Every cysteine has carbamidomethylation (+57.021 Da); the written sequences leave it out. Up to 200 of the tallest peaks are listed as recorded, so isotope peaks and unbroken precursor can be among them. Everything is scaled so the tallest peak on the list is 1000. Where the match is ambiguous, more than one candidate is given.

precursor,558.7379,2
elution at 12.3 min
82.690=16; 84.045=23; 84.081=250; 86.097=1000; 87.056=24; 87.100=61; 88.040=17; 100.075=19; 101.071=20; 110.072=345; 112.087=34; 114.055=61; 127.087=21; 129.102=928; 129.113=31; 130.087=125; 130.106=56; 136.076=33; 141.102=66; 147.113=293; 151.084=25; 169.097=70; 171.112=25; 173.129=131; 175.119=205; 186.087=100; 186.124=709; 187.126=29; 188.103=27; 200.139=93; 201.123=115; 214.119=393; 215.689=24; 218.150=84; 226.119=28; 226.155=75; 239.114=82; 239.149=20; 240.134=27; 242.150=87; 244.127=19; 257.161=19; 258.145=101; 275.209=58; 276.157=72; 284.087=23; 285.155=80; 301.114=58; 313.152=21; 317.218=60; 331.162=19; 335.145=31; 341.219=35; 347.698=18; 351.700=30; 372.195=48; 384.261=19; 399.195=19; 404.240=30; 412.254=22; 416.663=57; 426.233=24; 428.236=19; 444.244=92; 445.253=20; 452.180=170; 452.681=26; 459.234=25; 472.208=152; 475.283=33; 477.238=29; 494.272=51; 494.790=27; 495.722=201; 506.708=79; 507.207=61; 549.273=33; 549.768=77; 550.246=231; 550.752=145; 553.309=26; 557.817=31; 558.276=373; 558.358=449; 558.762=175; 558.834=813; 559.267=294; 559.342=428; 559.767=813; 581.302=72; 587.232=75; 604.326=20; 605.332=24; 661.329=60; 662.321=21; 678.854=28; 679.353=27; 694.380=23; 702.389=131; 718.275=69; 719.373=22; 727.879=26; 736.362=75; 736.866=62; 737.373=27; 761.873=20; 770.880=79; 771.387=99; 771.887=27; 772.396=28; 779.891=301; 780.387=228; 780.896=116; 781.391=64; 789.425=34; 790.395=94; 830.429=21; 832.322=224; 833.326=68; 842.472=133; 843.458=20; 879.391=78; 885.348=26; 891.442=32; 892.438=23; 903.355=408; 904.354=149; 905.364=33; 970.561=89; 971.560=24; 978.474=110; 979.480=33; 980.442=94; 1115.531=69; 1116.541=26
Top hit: NVANMDHCR
Probability: 99%
Could also be: none found
Mods: only the fixed ones
Formula: C42H69N17O15S2
Monoisotopic mass: 1115.4600 Da
Precursor error: +1.1 ppm
Explained intensity: 23%
Backbone bonds with an ion: 7 of 8
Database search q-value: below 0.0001
Order not shown by the fragments: N1-V2
Peak assignments:
87.056  a1
88.040  immonium D
110.072  immonium H
112.087  immonium R-NH3
129.113  immonium R
175.119  y1
186.124  a2
187.126  a2 13C
214.119  b2
257.161  a3
285.155  b3
335.145  y2
399.195  b4
416.663  y6 2+
452.180  y7 2+
452.681  y7 2+ 13C
472.208  y3
587.232  y4
718.275  y5
832.322  y6
833.326  y6 13C
885.348  y7-H2O
903.355  y7
904.354  y7 13C
905.364  y7 13C2
Likely interfering peptide: ISDKIHSTADEAKEK, charge 3, m/z 557.96; its peaks: y1 147.113, b2 201.123, y2 276.157, b4 444.244, y4 475.283, y5 604.326, y7 790.395, y8 891.442, y9 978.474, y10 1115.531

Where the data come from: The biological material was derived from Nasonia vitripennis. The digestion used trypsin. Acquisition was done on Q Exactive HF.